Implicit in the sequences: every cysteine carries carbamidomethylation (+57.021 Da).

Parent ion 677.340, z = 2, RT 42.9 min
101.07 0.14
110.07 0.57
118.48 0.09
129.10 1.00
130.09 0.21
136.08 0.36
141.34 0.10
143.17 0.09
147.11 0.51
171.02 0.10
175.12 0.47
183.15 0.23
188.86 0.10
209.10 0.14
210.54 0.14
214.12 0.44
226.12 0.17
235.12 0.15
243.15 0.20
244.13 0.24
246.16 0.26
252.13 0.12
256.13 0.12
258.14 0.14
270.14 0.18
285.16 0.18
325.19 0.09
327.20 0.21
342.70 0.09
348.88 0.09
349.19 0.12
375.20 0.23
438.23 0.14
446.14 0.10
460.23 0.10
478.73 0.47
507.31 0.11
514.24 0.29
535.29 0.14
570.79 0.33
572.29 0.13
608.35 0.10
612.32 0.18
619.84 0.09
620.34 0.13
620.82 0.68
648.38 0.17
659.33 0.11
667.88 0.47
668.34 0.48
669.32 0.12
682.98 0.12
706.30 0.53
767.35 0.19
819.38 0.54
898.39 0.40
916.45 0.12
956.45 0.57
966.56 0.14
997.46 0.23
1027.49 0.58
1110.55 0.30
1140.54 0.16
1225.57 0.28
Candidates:
1) GGVIAHLSEDEAR	0.99
Mods: none | Intensity explained: 41% | Neutral mass: 1352.665 Da
Fragment ions:
110.07: H immonium
175.12: y1
214.12: b3
246.16: y2
327.20: b4
375.20: y3
478.73: y8^2
507.31: a6
514.24: y9^2
535.29: b6
570.79: y10^2
648.38: b7
668.34: precursor-18^2
706.30: y6
819.38: y7
956.45: y8
1027.49: y9

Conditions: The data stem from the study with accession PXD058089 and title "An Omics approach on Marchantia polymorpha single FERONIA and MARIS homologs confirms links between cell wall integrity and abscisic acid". Material from Marchantia polymorpha was analysed. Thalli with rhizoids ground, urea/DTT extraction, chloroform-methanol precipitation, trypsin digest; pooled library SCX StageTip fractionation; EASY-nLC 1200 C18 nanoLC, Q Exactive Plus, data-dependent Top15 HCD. Sample conditions: run type: fraction series; material: thallus with rhizoids; pooled conditions: Tak-1, Tak-2, Mpfer-1, Mpmri-1; extract: strong cation exchange fractionation; fraction: SCX fraction 8. Proteolysis was carried out with trypsin. Peptides were fragmented with HCD and the spectra were recorded on Q Exactive Plus.